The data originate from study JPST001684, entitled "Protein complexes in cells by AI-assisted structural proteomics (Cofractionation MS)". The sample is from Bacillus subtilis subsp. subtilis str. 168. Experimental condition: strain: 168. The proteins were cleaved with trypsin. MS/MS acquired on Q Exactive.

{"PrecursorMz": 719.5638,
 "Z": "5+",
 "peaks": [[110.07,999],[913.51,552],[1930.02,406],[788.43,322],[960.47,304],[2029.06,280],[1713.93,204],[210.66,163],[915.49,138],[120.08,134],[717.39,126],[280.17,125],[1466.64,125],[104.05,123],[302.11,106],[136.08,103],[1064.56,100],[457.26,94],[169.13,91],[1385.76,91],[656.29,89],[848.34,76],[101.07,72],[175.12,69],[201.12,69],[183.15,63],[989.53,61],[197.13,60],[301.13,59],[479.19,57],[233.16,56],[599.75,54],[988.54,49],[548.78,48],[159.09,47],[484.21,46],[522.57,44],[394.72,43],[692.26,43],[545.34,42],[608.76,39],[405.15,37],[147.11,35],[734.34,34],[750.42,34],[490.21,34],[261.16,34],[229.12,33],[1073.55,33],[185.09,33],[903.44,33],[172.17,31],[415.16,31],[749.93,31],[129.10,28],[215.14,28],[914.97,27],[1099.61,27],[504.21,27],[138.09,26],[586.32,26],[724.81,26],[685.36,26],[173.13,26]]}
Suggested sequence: HYEFDHQTASLHVVTDSQIQEWILLGTNRR [90%]
Mods: none
Elemental formula: C159H241N47O49
Calculated monoisotopic mass: 3592.7811 Da
Bonds covered: 13 of 29
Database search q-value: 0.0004
Protein: Uncharacterized protein YgxA (ygxA, Q04385)
Residues: 56-85
Organism: Bacillus subtilis
Measured neutral mass: 3592.783 Da
Residues whose order the peaks leave open: H1-Y2, E3-D5, T8-S10, L11-H12, S17-Q18, Q20-R29
Fragment annotation: 101.07: Q immonium | 110.07: H immonium | 120.08: F immonium | 136.08: Y immonium | 159.09: W immonium | 173.13: SL-CO internal | 175.12: y1 | 201.12: SL internal | 301.13: b2 | 415.16: b6++ | 479.19: b7++ | 522.57: b13+++ | 599.75: b10-H2O++ | 608.76: b10++ | 656.29: b11-H2O++ | 692.26: b5 | 724.81: b12-H2O++ | 749.93: y12++ | 914.97: y15++ | 1064.56: y18++ | 1385.76: y11 | 1466.64: b12 | 1713.93: y14 | 1930.02: y16 | 2029.06: y17